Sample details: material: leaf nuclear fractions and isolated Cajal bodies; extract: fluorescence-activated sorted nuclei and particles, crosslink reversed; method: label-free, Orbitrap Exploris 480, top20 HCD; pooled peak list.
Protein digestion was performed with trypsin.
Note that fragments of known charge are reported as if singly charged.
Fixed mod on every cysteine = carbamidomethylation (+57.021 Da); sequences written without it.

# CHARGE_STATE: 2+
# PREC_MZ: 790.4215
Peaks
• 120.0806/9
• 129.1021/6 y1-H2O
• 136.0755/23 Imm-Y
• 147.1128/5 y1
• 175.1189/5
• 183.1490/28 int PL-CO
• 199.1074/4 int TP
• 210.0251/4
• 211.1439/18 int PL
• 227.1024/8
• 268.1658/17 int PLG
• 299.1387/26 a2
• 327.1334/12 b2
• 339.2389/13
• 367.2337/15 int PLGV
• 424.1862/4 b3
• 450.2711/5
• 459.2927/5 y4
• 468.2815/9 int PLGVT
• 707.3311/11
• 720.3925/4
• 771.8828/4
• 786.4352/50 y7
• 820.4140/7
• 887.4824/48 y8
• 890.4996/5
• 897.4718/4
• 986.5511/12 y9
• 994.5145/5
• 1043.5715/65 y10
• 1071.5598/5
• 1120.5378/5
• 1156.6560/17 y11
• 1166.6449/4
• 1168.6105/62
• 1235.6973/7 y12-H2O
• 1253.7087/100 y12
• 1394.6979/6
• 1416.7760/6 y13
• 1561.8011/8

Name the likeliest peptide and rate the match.
YYPLGVTPTEAQIK - 0.99

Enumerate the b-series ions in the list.
b2 and b3.

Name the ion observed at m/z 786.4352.
m/z 786.4352, ion y7, the last 7 residues (PTEAQIK), charge 1+.

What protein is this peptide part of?
Phytochrome B (PHYB, P29130, Nicotiana tabacum), residues 463 to 476; the same sequence is also encoded elsewhere (other genes: 4).

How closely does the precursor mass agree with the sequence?
Theoretical m/z = 790.4220, thus error = -0.6 ppm.